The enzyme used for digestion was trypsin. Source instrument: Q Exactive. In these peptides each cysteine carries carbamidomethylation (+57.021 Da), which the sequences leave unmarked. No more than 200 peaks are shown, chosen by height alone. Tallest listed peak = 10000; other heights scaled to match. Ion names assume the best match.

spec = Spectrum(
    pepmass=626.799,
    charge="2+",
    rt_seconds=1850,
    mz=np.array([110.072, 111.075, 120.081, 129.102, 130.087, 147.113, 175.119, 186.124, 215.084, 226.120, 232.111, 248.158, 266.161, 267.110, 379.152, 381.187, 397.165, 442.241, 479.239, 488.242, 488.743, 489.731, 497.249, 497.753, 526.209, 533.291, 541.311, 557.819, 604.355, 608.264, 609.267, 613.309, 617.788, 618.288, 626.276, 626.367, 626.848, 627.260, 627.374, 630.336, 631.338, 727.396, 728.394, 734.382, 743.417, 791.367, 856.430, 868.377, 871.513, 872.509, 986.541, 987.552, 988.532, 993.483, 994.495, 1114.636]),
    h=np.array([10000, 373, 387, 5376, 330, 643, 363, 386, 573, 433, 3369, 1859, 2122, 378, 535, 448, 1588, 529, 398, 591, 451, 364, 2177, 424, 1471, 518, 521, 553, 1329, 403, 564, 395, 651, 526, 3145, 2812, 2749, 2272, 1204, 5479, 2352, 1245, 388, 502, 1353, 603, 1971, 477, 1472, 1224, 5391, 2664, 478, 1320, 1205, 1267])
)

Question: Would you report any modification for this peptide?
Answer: None to report.

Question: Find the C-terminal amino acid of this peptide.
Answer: Lysine (K)

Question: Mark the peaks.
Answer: 147.11 y1+ +K, 248.16 y2+ +T, 442.24 y4+ +GH, 541.31 y5+ +V, 727.40 y6+ +W, 856.43 y7+ +E, 993.48 y8+ +H, 497.25 y8++, 397.17 b3+ +CVH, 526.21 b4+ +E, 868.38 b7+ +WVG, 129.10 y1-H2O+, 130.09 y1-NH3+, 488.24 y8-H2O++, 379.15 b3-H2O+, 232.11 a2+, 617.79 p-H2O++, 267.11 int. HE, 110.07 immonium H, 111.08 immonium H isotope, 488.74 y8-H2O++ isotope, 497.75 y8++ isotope, 618.29 p-H2O++ isotope, 728.39 y6+ isotope, 994.50 y8+ isotope

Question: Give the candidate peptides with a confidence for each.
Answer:
1) CVHEWVGHTK | 0.99